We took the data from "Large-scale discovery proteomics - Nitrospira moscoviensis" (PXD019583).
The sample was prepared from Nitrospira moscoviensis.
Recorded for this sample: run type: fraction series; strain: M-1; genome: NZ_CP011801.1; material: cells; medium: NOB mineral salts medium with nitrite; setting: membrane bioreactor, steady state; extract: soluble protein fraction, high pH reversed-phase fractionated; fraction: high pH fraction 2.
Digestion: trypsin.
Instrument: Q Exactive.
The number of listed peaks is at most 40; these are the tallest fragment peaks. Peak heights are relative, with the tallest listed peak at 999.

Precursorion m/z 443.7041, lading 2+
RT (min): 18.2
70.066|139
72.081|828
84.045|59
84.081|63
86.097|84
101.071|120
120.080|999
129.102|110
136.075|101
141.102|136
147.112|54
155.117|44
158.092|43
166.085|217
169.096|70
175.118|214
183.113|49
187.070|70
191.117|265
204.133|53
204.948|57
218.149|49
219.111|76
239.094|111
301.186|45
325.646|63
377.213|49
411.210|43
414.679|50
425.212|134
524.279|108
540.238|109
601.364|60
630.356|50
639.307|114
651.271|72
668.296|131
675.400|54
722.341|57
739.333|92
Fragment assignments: 175.118 [y1] | 425.212 [y3] | 540.238 [y4] | 668.296 [y5] | 739.333 [y6] | 219.111 [b2] | 158.092 [y1-NH3] | 651.271 [y5-NH3] | 325.646 [y5-H2O++] | 191.117 [a2] | 84.045 [immonium Q-NH3] | 101.071 [immonium Q] | 120.080 [immonium F] | 136.075 [immonium Y]
Suggested sequence: FAQDSYR (confidence 99%)
Modifications: none
Calculated mass: 885.3981 Da
Matched intensity: 47%
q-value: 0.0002
Protein's organism: Nitrospira moscoviensis
Precursor neutral mass: 885.394 Da
Stretches of unproven order: S5-Y6